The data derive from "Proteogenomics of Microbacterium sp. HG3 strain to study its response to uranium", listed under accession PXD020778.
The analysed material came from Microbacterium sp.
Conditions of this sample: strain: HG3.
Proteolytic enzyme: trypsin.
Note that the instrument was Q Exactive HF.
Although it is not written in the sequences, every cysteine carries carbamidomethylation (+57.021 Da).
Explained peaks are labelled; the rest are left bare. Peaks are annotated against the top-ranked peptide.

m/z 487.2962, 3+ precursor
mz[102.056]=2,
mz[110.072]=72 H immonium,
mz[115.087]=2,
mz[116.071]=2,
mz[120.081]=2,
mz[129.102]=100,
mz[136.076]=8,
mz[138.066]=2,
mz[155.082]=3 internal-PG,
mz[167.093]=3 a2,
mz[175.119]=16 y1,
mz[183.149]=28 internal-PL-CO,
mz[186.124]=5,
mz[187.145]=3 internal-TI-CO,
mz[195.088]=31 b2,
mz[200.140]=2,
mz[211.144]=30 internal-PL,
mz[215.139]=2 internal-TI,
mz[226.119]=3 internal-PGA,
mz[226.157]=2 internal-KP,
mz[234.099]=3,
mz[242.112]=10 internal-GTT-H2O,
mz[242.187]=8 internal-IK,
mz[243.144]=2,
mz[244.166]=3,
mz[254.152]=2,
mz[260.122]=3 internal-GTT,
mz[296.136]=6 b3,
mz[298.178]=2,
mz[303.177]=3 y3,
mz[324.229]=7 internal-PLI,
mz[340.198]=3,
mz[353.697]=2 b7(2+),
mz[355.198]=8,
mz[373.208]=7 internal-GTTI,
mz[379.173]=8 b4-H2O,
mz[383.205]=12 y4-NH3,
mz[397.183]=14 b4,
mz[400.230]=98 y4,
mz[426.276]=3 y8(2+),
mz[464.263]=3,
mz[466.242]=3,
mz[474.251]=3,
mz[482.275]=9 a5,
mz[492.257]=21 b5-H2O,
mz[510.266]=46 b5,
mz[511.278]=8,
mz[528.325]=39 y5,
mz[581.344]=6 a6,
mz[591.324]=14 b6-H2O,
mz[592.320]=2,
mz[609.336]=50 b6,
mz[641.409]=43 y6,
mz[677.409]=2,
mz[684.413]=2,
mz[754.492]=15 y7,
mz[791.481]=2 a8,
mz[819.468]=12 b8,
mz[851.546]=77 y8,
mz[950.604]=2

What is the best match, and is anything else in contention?
HGTTIVPLIKPGAR [very strong, 99%]

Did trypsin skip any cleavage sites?
Missed sites: 0.

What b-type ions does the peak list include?
b2, b3, b4, b5, b6, b7 and b8.

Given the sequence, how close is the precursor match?
m/z (calc) = 487.2963; error = -0.2 ppm.